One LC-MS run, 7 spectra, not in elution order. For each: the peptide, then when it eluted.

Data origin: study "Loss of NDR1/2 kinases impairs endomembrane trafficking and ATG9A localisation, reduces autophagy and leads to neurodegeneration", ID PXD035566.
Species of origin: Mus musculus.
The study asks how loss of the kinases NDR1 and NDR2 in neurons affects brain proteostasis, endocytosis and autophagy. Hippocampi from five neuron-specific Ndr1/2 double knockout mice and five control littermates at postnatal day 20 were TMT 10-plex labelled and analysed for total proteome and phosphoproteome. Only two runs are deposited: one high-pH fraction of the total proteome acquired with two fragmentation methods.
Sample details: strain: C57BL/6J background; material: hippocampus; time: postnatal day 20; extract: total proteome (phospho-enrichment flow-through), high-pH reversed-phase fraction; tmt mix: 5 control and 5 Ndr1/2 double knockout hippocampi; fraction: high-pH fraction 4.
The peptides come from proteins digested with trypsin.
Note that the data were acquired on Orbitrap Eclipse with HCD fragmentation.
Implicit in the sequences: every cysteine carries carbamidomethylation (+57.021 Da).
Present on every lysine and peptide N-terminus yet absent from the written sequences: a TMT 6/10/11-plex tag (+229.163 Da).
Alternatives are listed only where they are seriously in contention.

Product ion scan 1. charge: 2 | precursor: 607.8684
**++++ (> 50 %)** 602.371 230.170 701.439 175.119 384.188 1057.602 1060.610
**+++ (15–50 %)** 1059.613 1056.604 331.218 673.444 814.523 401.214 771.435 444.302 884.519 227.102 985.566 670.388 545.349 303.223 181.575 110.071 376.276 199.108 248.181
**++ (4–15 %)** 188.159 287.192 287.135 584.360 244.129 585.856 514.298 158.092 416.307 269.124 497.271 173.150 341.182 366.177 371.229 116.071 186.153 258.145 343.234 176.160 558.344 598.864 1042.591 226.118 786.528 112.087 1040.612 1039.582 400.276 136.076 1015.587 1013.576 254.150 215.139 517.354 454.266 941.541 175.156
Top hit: TLTGVLPER (firm, 99%)
Fragment annotation:
m/z 175.119: y1 +R
m/z 401.214: y3 +PE
m/z 514.298: y4 +L
m/z 670.388: y6 +GV
m/z 771.435: y7 +T
m/z 884.519: y8 +L
m/z 331.218: b1 +T
m/z 444.302: b2 +L
m/z 545.349: b3 +T
m/z 602.371: b4 +G
m/z 701.439: b5 +V
m/z 814.523: b6 +L
m/z 1040.612: b8 +PE
m/z 158.092: y1-NH3
m/z 287.135: y2-NH3
m/z 384.188: y3-NH3
m/z 497.271: y4-NH3
m/z 584.360: b4-H2O
m/z 303.223: a1
m/z 416.307: a2
m/z 517.354: a3
m/z 673.444: a5
m/z 786.528: a6
m/z 598.864: prec-H2O++
m/z 199.108: int PE-CO
m/z 215.139: int LT
m/z 227.102: int PE
m/z 258.145: int TGV
m/z 371.229: int LTGV
m/z 112.087: imm(R-NH3)
m/z 230.170: tag ion
tR = 74.4 min

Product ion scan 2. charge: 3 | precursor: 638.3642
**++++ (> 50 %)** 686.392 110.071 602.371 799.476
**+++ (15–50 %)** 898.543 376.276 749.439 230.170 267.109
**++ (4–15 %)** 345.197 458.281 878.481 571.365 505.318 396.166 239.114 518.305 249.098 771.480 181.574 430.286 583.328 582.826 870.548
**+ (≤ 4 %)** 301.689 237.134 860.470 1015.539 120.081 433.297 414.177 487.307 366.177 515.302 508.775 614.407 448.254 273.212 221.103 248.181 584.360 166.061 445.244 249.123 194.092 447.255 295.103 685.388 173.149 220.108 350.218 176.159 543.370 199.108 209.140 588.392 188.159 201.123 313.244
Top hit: DILDLVHEFPEK (firm, 99%)
Fragment annotation:
m/z 376.276: y1 +K
m/z 505.318: y2 +E
m/z 602.371: y3 +P
m/z 301.689: y3++
m/z 749.439: y4 +F
m/z 878.481: y5 +E
m/z 1015.539: y6 +H
m/z 345.197: b1 +D
m/z 458.281: b2 +I
m/z 571.365: b3 +L
m/z 686.392: b4 +D
m/z 799.476: b5 +L
m/z 898.543: b6 +V
m/z 518.305: b7++ +H
m/z 582.826: b8++ +E
m/z 487.307: y2-H2O
m/z 584.360: y3-H2O
m/z 860.470: y5-H2O
m/z 430.286: a2
m/z 543.370: a3
m/z 771.480: a5
m/z 870.548: a6
m/z 209.140: int VH-CO
m/z 237.134: int VH
m/z 239.114: int HE-CO
m/z 249.098: int HE-H2O
m/z 267.109: int HE
m/z 350.218: int LVH
m/z 366.177: int VHE
m/z 396.166: int HEF-H2O
m/z 414.177: int HEF
m/z 110.071: imm(H)
m/z 120.081: imm(F)
m/z 230.170: tag ion
m/z 583.328: b8++ isotope
tR = 132.1 min

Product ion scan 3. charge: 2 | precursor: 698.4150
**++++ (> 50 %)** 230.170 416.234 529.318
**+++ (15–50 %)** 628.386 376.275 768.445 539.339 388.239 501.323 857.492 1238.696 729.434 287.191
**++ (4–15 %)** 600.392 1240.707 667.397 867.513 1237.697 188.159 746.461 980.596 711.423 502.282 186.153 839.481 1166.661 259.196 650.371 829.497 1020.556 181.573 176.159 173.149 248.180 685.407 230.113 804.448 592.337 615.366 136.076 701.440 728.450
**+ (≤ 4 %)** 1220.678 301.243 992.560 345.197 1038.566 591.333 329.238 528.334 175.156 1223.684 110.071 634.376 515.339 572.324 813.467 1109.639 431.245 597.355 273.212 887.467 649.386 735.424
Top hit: GELVTQYK (firm, 99%)
Fragment annotation:
m/z 376.275: y1 +K
m/z 539.339: y2 +Y
m/z 667.397: y3 +Q
m/z 768.445: y4 +T
m/z 867.513: y5 +V
m/z 980.596: y6 +L
m/z 1109.639: y7 +E
m/z 287.191: b1 +G
m/z 416.234: b2 +E
m/z 529.318: b3 +L
m/z 628.386: b4 +V
m/z 729.434: b5 +T
m/z 857.492: b6 +Q
m/z 1020.556: b7 +Y
m/z 649.386: y3-H2O
m/z 650.371: y3-NH3
m/z 711.423: b5-H2O
m/z 839.481: b6-H2O
m/z 259.196: a1
m/z 388.239: a2
m/z 501.323: a3
m/z 600.392: a4
m/z 701.440: a5
m/z 829.497: a6
m/z 992.560: a7
m/z 230.113: int TQ
m/z 136.076: imm(Y)
m/z 230.170: tag ion
tR = 66.3 min

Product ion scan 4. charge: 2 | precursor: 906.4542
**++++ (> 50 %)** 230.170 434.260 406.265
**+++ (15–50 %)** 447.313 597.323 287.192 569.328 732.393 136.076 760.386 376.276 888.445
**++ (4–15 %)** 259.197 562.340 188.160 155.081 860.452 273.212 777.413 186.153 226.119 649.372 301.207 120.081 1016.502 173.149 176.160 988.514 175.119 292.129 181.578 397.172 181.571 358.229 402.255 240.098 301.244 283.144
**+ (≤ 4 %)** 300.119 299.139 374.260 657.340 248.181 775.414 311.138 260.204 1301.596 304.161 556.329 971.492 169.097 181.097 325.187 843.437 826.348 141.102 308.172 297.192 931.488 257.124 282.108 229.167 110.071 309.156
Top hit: GFYYQQM[Oxidation]SDAK (firm, 99%)
Fragment annotation:
m/z 376.276: y1 +K
m/z 447.313: y2 +A
m/z 562.340: y3 +D
m/z 649.372: y4 +S
m/z 287.192: b1 +G
m/z 434.260: b2 +F
m/z 597.323: b3 +Y
m/z 760.386: b4 +Y
m/z 888.445: b5 +Q
m/z 1016.502: b6 +Q
m/z 1301.596: b9-CH4SO
m/z 259.197: a1
m/z 406.265: a2
m/z 569.328: a3
m/z 732.393: a4
m/z 860.452: a5
m/z 988.514: a6
m/z 257.124: int QQ
m/z 283.144: int FY-CO
m/z 292.129: int YQ
m/z 311.138: int FY
m/z 120.081: imm(F)
m/z 136.076: imm(Y)
m/z 230.170: tag ion
tR = 63.5 min

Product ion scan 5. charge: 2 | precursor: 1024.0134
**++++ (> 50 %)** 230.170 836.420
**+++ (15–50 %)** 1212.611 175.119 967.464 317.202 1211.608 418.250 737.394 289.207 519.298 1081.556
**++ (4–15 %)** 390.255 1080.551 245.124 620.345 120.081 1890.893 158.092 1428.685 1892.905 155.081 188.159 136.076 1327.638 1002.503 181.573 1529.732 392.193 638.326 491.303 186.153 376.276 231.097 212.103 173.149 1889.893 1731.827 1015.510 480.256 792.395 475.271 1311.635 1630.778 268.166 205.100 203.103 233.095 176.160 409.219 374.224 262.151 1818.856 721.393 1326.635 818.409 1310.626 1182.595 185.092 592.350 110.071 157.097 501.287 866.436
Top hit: STTTTDMITEVGTAFSR (firm, 99%)
Fragment annotation:
m/z 175.119: y1 +R
m/z 262.151: y2 +S
m/z 409.219: y3 +F
m/z 480.256: y4 +A
m/z 638.326: y6 +GT
m/z 737.394: y7 +V
m/z 866.436: y8 +E
m/z 1211.608: y11 +MIT
m/z 1326.635: y12 +D
m/z 317.202: b1 +S
m/z 418.250: b2 +T
m/z 519.298: b3 +T
m/z 620.345: b4 +T
m/z 721.393: b5 +T
m/z 836.420: b6 +D
m/z 967.464: b7 +M
m/z 1080.551: b8 +I
m/z 1310.626: b10 +TE
m/z 158.092: y1-NH3
m/z 245.124: y2-NH3
m/z 392.193: y3-NH3
m/z 501.287: b3-H2O
m/z 818.409: b6-H2O
m/z 289.207: a1
m/z 390.255: a2
m/z 491.303: a3
m/z 592.350: a4
m/z 1015.510: prec-NH3++
m/z 157.097: int VG
m/z 185.092: int TT-H2O
m/z 203.103: int TT
m/z 231.097: int TE
m/z 120.081: imm(F)
m/z 230.170: tag ion
m/z 1081.556: b8 isotope
m/z 1311.635: b10 isotope
tR = 121.8 min

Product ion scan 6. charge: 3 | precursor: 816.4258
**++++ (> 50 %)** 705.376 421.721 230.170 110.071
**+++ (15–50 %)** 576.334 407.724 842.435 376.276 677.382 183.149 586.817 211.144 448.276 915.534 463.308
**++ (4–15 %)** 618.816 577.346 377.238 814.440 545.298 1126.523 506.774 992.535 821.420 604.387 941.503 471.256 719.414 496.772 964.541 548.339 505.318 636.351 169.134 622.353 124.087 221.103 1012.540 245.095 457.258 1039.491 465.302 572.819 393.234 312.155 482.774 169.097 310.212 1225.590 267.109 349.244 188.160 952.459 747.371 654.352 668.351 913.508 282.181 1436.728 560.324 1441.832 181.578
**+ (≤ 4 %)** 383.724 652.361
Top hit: FAQEHVAPLVSSMDENSK (firm, 99%)
Fragment annotation:
m/z 376.276: y1 +K
m/z 463.308: y2 +S
m/z 577.346: y3 +N
m/z 821.420: y5 +DE
m/z 952.459: y6 +M
m/z 1039.491: y7 +S
m/z 1126.523: y8 +S
m/z 1225.590: y9 +V
m/z 377.238: b1 +F
m/z 448.276: b2 +A
m/z 576.334: b3 +Q
m/z 705.376: b4 +E
m/z 842.435: b5 +H
m/z 421.721: b5++
m/z 941.503: b6 +V
m/z 471.256: b6++
m/z 1012.540: b7 +A
m/z 506.774: b7++
m/z 560.324: y3-NH3
m/z 349.244: a1
m/z 548.339: a3
m/z 677.382: a4
m/z 814.440: a5
m/z 913.508: a6
m/z 169.097: int AP
m/z 183.149: int PL-CO
m/z 211.144: int PL
m/z 267.109: int EH
m/z 282.181: int APL
m/z 310.212: int PLV
m/z 110.071: imm(H)
m/z 230.170: tag ion
Another precursor seems to contribute: RPEGPPEPM[Oxidation]VVVPVDVEK (3+, m/z 816.79): y2 505.318, y3 604.387, y4 719.414, y6 915.534, b7 992.535
tR = 86.1 min

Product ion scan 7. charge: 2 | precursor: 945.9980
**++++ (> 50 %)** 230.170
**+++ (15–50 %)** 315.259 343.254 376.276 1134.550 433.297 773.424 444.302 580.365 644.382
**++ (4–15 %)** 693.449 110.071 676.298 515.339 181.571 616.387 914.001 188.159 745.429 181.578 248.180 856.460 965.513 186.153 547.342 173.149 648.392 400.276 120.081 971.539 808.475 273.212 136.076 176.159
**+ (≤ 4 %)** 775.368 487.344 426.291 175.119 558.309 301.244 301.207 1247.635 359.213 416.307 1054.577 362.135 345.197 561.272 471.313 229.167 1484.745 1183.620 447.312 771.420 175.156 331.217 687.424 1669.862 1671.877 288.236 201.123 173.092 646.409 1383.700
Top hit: ITAEEM[Oxidation]YDIFGK (firm, 99%)
Fragment annotation:
m/z 376.276: y1 +K
m/z 433.297: y2 +G
m/z 580.365: y3 +F
m/z 693.449: y4 +I
m/z 808.475: y5 +D
m/z 971.539: y6 +Y
m/z 343.254: b1 +I
m/z 444.302: b2 +T
m/z 515.339: b3 +A
m/z 644.382: b4 +E
m/z 773.424: b5 +E
m/z 1054.577: y7-CH4SO
m/z 1183.620: y8-CH4SO
m/z 1383.700: y10-CH4SO
m/z 1484.745: y11-CH4SO
m/z 426.291: b2-H2O
m/z 856.460: b6-CH4SO
m/z 1134.550: b8-CH4SO
m/z 1247.635: b9-CH4SO
m/z 315.259: a1
m/z 416.307: a2
m/z 487.344: a3
m/z 616.387: a4
m/z 745.429: a5
m/z 914.001: prec-CH4SO++
m/z 120.081: imm(F)
m/z 136.076: imm(Y)
m/z 230.170: tag ion
tR = 115.4 min